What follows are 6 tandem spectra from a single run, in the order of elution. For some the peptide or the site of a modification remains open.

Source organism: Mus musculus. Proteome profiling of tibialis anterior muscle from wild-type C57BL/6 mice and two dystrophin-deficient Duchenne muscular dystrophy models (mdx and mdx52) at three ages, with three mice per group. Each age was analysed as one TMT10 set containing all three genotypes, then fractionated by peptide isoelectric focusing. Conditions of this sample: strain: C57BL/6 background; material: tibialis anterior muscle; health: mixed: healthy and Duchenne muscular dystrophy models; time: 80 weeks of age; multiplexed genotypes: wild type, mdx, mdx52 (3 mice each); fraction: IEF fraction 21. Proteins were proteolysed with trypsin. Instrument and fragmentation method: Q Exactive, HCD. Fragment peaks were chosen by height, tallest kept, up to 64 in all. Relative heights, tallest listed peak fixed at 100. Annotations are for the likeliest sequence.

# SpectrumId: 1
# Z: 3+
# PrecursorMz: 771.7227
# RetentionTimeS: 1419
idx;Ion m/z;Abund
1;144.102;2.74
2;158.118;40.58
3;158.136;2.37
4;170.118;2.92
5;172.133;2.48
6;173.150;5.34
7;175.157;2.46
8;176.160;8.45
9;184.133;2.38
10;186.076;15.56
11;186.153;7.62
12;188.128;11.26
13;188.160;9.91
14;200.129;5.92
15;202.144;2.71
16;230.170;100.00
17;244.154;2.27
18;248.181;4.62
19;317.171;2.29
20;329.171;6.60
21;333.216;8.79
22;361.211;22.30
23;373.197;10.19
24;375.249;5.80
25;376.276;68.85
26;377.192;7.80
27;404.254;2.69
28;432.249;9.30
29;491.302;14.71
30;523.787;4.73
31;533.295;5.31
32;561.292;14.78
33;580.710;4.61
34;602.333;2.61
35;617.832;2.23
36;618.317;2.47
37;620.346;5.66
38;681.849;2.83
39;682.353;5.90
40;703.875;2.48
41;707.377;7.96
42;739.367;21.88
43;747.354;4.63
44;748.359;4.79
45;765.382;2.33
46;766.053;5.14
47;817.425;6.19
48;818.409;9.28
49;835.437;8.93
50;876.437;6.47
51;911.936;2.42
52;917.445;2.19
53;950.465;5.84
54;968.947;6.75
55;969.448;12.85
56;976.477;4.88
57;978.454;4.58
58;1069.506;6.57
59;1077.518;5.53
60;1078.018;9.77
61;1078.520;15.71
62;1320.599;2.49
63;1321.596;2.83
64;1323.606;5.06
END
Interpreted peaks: 376.276 [y1 +K(tmt)], 491.302 [y2 +D], 620.346 [y3 +E], 707.377 [y4 +S], 835.437 [y5 +Q], 950.465 [y6 +D], 876.437 [y11(2+)], 976.477 [y13(2+) +AE], 361.211 [b1 +(tmt)-M], 432.249 [b2 +A], 561.292 [b3 +E], 618.317 [b4 +G], 747.354 [b5 +E], 681.849 [b8(2+) +EK(tmt)E], 739.367 [b9(2+) +D], 968.947 [b13(2+)], 602.333 [y3-H2O], 817.425 [y5-H2O], 818.409 [y5-NH3], 333.216 [a1], 404.254 [a2], 533.295 [a3], 765.382 [prec-H2O(3+)], 230.170 [whole tag], 682.353 [b8(2+) isotope], 748.359 [b5 isotope], 969.448 [b13(2+) isotope]
Ranked matches:
1. (tmt)-MAEGEEK(tmt)EDQSEDK(tmt) selected as M+1 (confident, 99%)
Monoisotopic mass: 2311.1458 Da | From protein: Transforming growth factor beta-1-induced transcript 1 protein (Tgfb1i1, Q62219) | Protein positions: 120-133

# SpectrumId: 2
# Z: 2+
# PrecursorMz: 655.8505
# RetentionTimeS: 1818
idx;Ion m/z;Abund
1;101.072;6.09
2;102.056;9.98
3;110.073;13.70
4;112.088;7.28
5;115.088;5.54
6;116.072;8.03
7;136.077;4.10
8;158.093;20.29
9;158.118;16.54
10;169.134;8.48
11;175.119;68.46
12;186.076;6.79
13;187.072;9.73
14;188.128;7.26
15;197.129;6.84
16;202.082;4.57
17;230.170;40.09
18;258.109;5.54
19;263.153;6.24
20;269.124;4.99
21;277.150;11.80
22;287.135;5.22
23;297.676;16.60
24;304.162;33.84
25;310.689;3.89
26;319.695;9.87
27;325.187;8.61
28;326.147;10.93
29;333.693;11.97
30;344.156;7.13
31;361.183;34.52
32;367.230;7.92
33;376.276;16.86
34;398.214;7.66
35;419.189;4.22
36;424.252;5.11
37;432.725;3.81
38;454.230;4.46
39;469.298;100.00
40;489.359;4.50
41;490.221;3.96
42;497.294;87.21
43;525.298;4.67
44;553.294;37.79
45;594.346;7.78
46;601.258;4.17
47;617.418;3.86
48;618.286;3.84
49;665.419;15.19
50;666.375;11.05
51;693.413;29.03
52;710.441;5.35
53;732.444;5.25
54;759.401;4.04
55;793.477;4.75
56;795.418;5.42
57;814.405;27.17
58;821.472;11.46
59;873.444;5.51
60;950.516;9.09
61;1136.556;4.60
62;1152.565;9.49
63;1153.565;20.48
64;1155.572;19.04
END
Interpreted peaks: 175.119 [y1 +R], 304.162 [y2 +E], 361.183 [y3 +G], 490.221 [y4 +E], 618.286 [y5 +Q], 814.405 [y7 +PV], 497.294 [b3 +(tmt)-N(-nh3)GL], 594.346 [b4 +P], 693.413 [b5 +V], 821.472 [b6 +Q], 950.516 [b7 +E], 158.093 [y1-NH3], 287.135 [y2-NH3], 344.156 [y3-NH3], 601.258 [y5-NH3], 469.298 [a3], 665.419 [a5], 793.477 [a6], 169.134 [int. PV-CO], 187.072 [int. EG], 197.129 [int. PV], 258.109 [int. QE], 325.187 [int. PVQ], 454.230 [int. PVQE], 101.072 [imm Q], 102.056 [imm E], 112.088 [imm R-NH3], 230.170 [whole tag]
Ranked matches:
1. (tmt)-N(-nh3)GLPVQEGER (likely, 70%)

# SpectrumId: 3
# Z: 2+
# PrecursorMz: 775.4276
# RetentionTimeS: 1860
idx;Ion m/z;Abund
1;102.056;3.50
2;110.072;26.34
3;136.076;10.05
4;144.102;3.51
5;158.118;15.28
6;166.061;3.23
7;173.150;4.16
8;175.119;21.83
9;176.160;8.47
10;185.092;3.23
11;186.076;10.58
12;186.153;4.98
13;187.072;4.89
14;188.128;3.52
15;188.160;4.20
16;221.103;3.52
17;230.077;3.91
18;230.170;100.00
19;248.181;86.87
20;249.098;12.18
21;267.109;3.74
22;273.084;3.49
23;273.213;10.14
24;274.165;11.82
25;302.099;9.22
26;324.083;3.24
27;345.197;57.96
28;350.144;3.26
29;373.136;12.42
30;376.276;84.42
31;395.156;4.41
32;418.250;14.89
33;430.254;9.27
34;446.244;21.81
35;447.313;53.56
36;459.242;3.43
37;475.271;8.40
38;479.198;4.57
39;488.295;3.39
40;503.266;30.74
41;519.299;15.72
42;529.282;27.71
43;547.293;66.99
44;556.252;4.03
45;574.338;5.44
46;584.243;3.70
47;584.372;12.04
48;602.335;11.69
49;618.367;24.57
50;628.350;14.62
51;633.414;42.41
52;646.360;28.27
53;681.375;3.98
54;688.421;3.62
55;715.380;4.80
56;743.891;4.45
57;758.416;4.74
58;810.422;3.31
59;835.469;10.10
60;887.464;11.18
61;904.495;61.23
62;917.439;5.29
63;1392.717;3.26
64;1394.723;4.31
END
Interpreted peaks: 376.276 [y1 +K(tmt)], 447.313 [y2 +A], 633.414 [y4 +SV], 835.469 [y6 +SD], 904.495 [y7 +S(-h2o)], 345.197 [b1 +(tmt)-D], 446.244 [b2 +T], 547.293 [b3 +T], 646.360 [b4 +V], 715.380 [b5 +S(-h2o)], 917.439 [b7 +SD], 887.464 [y7-NH3], 529.282 [b3-H2O], 628.350 [b4-H2O], 418.250 [a2], 519.299 [a3], 618.367 [a4], 230.170 [whole tag]
Ranked matches:
1. (tmt)-DTTVS(-h2o)SDSVAK(tmt) (likely, 80%)
2. (tmt)-DTTVSSD(-h2o)SVAK(tmt) (unlikely, 10%)
Localization is not certain.
From protein: Titin (Ttn, A2ASS6) | Protein positions: 34649-34659

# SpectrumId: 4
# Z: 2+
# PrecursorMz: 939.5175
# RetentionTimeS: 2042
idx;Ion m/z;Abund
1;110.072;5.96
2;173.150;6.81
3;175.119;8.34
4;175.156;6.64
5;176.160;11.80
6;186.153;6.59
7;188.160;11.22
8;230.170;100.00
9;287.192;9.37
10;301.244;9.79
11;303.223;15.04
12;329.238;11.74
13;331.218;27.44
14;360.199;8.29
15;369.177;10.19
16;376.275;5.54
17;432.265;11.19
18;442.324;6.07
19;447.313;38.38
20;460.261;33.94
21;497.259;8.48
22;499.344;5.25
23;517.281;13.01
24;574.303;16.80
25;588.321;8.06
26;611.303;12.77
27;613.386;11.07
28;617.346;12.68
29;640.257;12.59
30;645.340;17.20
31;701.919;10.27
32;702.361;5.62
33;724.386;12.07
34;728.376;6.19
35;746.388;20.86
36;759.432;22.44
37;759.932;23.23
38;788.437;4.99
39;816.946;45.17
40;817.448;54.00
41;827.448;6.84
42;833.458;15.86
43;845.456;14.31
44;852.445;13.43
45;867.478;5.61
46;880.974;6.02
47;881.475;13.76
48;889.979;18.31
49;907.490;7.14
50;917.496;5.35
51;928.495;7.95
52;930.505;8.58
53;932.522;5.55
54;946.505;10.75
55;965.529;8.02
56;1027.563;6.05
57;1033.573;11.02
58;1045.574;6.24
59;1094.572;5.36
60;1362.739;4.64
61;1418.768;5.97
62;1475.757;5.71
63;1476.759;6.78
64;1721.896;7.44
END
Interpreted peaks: 833.458 [y5], 932.522 [y6 +V], 1033.573 [y7 +T], 617.346 [y9(2+) +TV], 1418.768 [y12 +GGA], 331.218 [b1 +(tmt)-T], 460.261 [b2 +E], 517.281 [b3 +G], 574.303 [b4 +G], 645.340 [b5 +A], 746.388 [b6 +T], 845.456 [b7 +V], 946.505 [b8 +T], 1045.574 [b9 +V], 701.919 [b10(2+) +K(tmt)], 759.432 [b11(2+) +D], 816.946 [b12(2+) +D], 880.974 [b13(2+) +Q], 728.376 [b6-H2O], 827.448 [b7-H2O], 928.495 [b8-H2O], 1027.563 [b9-H2O], 303.223 [a1], 432.265 [a2], 930.505 [prec-H2O(2+)], 588.321 [int. K(tmt)DD], 230.170 [whole tag], 759.932 [b11(2+) isotope], 817.448 [b12(2+) isotope]
Ranked matches:
1. (tmt)-TEGGATVTVK(tmt)DDQV (confident, 99%)
Monoisotopic mass: 1877.0148 Da | From protein: Myosin-4 (Myh4, Q5SX39) | Protein positions: 64-77

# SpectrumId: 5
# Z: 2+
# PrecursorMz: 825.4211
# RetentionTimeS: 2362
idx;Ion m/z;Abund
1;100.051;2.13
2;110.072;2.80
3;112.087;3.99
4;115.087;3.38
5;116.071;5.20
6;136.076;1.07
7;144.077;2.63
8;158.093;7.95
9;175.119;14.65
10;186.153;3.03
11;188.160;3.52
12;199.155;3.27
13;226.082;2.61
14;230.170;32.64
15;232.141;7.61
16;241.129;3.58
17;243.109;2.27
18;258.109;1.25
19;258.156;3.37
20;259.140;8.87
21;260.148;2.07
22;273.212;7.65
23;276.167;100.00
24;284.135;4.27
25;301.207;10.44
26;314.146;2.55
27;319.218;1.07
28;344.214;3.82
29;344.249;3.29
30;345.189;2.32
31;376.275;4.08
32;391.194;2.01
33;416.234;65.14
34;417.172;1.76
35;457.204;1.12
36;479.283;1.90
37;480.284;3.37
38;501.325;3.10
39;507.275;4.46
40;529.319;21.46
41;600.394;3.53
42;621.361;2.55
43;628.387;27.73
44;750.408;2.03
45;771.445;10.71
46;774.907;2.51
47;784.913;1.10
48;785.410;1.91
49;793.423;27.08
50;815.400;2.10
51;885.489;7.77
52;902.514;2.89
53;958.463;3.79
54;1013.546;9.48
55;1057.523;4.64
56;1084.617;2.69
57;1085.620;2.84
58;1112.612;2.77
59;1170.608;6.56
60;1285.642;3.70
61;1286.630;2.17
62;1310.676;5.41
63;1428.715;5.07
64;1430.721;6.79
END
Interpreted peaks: 175.119 [y1 +R], 276.167 [y2 +T], 391.194 [y3 +D], 301.207 [b1 +(tmt)-A], 416.234 [b2 +D], 529.319 [b3 +I], 628.387 [b4 +V], 771.445 [b5 +E(me)], 885.489 [b6 +N], 1013.546 [b7 +Q], 1112.612 [b8 +V], 158.093 [y1-NH3], 258.156 [y2-H2O], 259.140 [y2-NH3], 815.400 [y7-CH4SO], 958.463 [y8-CH4SO], 1057.523 [y9-CH4SO], 1170.608 [y10-CH4SO], 1285.642 [y11-CH4SO], 1310.676 [b10-CH4SO], 273.212 [a1], 501.325 [a3], 600.394 [a4], 1084.617 [a8], 793.423 [prec-CH4SO(2+)], 243.109 [int. NQ], 258.109 [int. E(me)N], 112.087 [imm R-NH3], 230.170 [whole tag], 1085.620 [a8 isotope]
Ranked matches:
1. (tmt)-ADIVE(me)NQVM(ox)DTR (probable, 90%)
Monoisotopic mass: 1648.8293 Da | From protein: Glutathione S-transferase Mu 1 (Gstm1, P10649) | Protein positions: 97-108

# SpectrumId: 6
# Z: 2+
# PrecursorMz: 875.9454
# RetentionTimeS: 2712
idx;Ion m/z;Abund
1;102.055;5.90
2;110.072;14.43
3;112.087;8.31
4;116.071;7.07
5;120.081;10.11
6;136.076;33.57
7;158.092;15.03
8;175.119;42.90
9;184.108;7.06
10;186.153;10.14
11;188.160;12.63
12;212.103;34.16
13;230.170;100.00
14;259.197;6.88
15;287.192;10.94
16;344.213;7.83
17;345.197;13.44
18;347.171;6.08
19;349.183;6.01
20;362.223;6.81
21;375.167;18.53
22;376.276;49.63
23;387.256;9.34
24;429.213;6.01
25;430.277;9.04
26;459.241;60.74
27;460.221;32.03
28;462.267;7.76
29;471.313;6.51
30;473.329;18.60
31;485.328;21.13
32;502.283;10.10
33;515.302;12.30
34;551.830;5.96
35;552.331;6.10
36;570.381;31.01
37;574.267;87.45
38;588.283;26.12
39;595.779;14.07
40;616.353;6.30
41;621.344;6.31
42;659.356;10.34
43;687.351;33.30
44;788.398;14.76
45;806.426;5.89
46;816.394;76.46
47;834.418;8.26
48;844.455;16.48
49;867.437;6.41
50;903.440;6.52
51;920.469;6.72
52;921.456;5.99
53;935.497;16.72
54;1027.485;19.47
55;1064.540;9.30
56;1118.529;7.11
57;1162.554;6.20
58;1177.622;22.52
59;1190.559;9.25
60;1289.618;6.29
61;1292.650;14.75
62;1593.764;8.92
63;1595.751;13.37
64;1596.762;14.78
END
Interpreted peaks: nothing assigned
Ranked matches: unknown